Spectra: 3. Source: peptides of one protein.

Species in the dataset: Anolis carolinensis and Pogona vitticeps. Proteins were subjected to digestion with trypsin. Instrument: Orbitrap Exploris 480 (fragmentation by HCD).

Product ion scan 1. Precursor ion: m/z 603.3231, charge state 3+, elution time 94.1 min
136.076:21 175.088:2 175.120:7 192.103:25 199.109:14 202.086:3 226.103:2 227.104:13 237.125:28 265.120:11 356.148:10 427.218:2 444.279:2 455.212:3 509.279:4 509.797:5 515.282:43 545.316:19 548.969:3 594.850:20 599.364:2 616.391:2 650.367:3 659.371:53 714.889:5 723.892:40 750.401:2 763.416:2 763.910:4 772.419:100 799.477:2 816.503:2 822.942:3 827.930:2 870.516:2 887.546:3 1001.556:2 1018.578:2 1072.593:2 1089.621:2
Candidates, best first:
* YTPEEVAMATVTALRR (secure)
Marked peaks: 175.120 is y1, 616.391 is y5, 816.503 is y7, 887.546 is y8, 444.279 is y8++, 1018.578 is y9, 509.797 is y9++, 1089.621 is y10, 545.316 is y10++, 594.850 is y11++, 659.371 is y12++, 723.892 is y13++, 772.419 is y14++, 515.282 is y14+++, 822.942 is y15++, 548.969 is y15+++, 265.120 is b2, 599.364 is y5-NH3, 799.477 is y7-NH3, 870.516 is y8-NH3, 1001.556 is y9-NH3, 1072.593 is y10-NH3, 650.367 is y12-H2O++, 714.889 is y13-H2O++, 763.416 is y14-H2O++, 763.910 is y14-NH3++, 237.125 is a2, 199.109 is TP internal, 227.104 is PE internal, 356.148 is PEE internal, 455.212 is PEEV internal, 136.076 is immonium Y

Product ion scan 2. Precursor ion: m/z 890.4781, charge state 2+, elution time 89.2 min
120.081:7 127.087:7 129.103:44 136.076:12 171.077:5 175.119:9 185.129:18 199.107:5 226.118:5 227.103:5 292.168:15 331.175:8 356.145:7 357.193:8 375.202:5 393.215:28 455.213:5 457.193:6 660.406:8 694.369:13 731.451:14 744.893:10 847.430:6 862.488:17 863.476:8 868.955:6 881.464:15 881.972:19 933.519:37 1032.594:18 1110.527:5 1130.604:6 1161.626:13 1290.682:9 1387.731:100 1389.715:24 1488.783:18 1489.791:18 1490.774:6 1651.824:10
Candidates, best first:
* KYTPEEVAMATVTALR (secure)
Marked peaks: 175.119 is y1, 660.406 is y6, 731.451 is y7, 862.488 is y8, 933.519 is y9, 1032.594 is y10, 1161.626 is y11, 1290.682 is y12, 1387.731 is y13, 694.369 is y13++, 1488.783 is y14, 744.893 is y14++, 1651.824 is y15, 292.168 is b2, 393.215 is b3, 847.430 is b7, 375.202 is b3-H2O, 881.464 is p-H2O++, 881.972 is p-NH3++, 185.129 is AL internal, 199.107 is TP internal, 227.103 is PE internal, 356.145 is PEE internal, 455.213 is PEEV internal, 457.193 is TPEE internal, 136.076 is immonium Y, 1489.791 is y14 iso1

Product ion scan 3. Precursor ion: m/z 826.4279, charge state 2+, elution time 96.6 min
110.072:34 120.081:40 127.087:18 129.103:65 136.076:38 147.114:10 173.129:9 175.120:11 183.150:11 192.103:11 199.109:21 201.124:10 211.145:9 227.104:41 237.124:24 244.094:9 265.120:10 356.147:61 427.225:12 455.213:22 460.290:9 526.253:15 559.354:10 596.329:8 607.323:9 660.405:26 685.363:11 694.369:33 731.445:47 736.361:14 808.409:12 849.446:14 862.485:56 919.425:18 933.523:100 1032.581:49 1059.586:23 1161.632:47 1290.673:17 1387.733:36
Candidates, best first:
* YTPEEVAMATVTALR (secure)
Marked peaks: 175.120 is y1, 460.290 is y4, 559.354 is y5, 660.405 is y6, 731.445 is y7, 862.485 is y8, 933.523 is y9, 1161.632 is y11, 1290.673 is y12, 1387.733 is y13, 694.369 is y13++, 265.120 is b2, 685.363 is y13-H2O++, 237.124 is a2, 173.129 is TV-CO internal, 199.109 is TP internal, 201.124 is TV internal, 227.104 is PE internal, 356.147 is PEE internal, 455.213 is PEEV internal, 526.253 is PEEVA internal, 136.076 is immonium Y

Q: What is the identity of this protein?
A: Fructose-bisphosphate aldolase (ALDOA, A0A6J0U140, Pogona vitticeps).

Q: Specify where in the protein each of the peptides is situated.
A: KYTPEEVAMATVTALR (243-258), YTPEEVAMATVTALR (244-258), YTPEEVAMATVTALRR (244-259).

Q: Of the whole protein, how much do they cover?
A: 17 of 364 residues (5%).